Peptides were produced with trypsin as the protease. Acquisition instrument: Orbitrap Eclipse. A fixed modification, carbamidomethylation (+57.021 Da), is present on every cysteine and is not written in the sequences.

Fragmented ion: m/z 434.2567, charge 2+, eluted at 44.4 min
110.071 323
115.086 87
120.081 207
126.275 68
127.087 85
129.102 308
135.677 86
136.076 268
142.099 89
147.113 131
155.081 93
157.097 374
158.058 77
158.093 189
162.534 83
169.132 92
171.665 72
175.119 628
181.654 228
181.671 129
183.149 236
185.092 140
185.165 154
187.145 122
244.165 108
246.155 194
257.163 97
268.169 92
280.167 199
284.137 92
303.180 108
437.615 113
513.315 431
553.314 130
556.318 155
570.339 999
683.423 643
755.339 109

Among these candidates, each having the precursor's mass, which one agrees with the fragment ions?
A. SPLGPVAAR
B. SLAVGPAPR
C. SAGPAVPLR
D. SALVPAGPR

A, SPLGPVAAR.

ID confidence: confident, 99%
Fragment ions:
127.087,internal-GP-CO
155.081,internal-GP
157.097,a2
158.093,y1-NH3
175.119,y1
185.092,b2
246.155,y2
257.163,y5++
280.167,b3-H2O
513.315,y5
553.314,y6-NH3
570.339,y6
683.423,y7